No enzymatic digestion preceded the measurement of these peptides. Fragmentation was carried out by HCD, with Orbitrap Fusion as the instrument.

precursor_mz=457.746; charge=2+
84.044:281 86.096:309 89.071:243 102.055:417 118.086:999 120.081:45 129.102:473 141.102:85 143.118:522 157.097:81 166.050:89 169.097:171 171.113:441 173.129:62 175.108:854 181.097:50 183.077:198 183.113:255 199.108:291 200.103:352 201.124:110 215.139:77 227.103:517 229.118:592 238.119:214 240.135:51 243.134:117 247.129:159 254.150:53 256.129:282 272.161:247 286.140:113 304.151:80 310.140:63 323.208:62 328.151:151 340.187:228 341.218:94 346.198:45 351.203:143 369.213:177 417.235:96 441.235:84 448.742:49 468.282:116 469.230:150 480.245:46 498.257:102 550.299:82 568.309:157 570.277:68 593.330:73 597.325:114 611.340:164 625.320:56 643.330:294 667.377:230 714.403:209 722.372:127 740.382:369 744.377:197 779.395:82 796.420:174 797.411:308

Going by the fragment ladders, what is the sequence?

Charge 2+ and m/z 457.746 put the neutral mass of the precursor at 913.477 Da.

y ladder as read from the C-terminus, with water plus a proton (19.018) as the base:
y1 118.086: +99.068 = V
y2 175.108: +57.022 = G
y3 304.151: +129.043 = E
y4 417.235: +113.084 = L/I
y6 643.330: +226.095 = a gap consistent with E + P
y7 744.377: +101.047 = T
Intact peptide (MH+) less the final y ion: 170.11 = a gap consistent with A + V, or G + L/I

For the b series, read from the N-terminus and start from a proton (1.007):
b2 171.113: +170.106 = a gap consistent with A + V, or G + L/I
b3 272.161: +101.048 = T
b4 369.213: +97.052 = P
b5 498.257: +129.044 = E
b6 611.340: +113.083 = L/I
b7 740.382: +129.042 = E
b8 797.411: +57.029 = G
Subtracting water and the last b ion from MH+: 99.06 = V

Putting the steps together: [170.106]TPELEGV. This is not a full sequence. Mass does not tell L from I, so L stands for either.

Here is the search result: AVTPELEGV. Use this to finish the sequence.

170.106 = AV (calculated 170.106)
Peptide mass: 913.476 Da (calculated).

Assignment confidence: almost certain
Labelled peaks: y1 at 118.086; y2 at 175.108; a2 at 143.118; internal PE at 227.103; b2 at 171.113; imm E at 102.055; b7 at 740.382; imm L/I at 86.096; b8 at 797.411; y6 at 643.330; internal TP at 199.108; imm E-H2O at 84.044; internal VT-H2O at 183.113; b3 at 272.161; internal PEL at 340.187; y7 at 744.377; b4 at 369.213; b6 at 611.340; internal TPE at 328.151; internal PELE at 469.230; b4-H2O at 351.203; b7-H2O at 722.372; internal EL at 243.134; y3-H2O at 286.140; internal VT at 201.124; b5 at 498.257; y4 at 417.235; a4 at 341.218; internal TPEL at 441.235; b8-H2O at 779.395; y2-H2O at 157.097; y3 at 304.151; internal EL-CO at 215.139; b6-H2O at 593.330; internal TPE-H2O at 310.140; internal VT-CO at 173.129; y6-H2O at 625.320; b3-H2O at 254.150; internal TP-H2O at 181.097; precursor-H2O 2+ at 448.742; b5-H2O at 480.245